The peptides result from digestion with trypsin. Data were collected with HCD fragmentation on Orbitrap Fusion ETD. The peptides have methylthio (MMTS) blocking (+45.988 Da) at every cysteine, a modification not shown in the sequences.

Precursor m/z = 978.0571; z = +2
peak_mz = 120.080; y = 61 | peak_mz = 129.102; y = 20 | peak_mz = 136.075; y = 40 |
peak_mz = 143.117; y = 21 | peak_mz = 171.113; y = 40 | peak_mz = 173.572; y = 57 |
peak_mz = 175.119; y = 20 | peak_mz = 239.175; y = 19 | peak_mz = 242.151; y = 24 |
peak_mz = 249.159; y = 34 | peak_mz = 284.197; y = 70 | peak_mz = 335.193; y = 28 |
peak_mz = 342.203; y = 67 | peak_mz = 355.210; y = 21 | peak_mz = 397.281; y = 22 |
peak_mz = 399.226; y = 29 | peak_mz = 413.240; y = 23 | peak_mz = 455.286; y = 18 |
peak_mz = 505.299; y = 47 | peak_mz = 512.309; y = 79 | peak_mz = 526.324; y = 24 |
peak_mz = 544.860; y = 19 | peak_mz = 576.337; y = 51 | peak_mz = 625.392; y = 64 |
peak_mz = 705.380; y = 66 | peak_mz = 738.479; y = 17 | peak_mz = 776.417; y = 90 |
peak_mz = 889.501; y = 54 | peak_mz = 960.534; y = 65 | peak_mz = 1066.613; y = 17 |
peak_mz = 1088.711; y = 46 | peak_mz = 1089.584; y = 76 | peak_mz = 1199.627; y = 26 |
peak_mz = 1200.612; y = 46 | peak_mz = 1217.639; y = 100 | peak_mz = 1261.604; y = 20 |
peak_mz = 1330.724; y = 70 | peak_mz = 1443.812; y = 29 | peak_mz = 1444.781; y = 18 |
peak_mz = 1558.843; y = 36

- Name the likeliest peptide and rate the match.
  AVILDLLQEALAEAGLTSK (99%)

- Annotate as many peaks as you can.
  y1-18 = 129.102, a2 = 143.117, b2 = 171.113, int. LQ = 242.151, b3 = 284.197, y3 = 335.193, int. ILD = 342.203, b4 = 397.281, int. ILDL = 455.286, y5 = 505.299, b5 = 512.309, y6 = 576.337, b6 = 625.392, y7 = 705.380, b7 = 738.479, y8 = 776.417, y9 = 889.501, y10 = 960.534, b10 = 1066.613, y11 = 1089.584, y12-18 = 1199.627, y12-17 = 1200.612, y12 = 1217.639, y13 = 1330.724, y14 = 1443.812, y15 = 1558.843

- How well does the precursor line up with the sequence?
  The computed m/z is 978.0566; the error is therefore +0.5 ppm.

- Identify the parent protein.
  tRNA N6-adenosine threonylcarbamoyltransferase (Osgep, Q8BWU5), residues 51 to 69.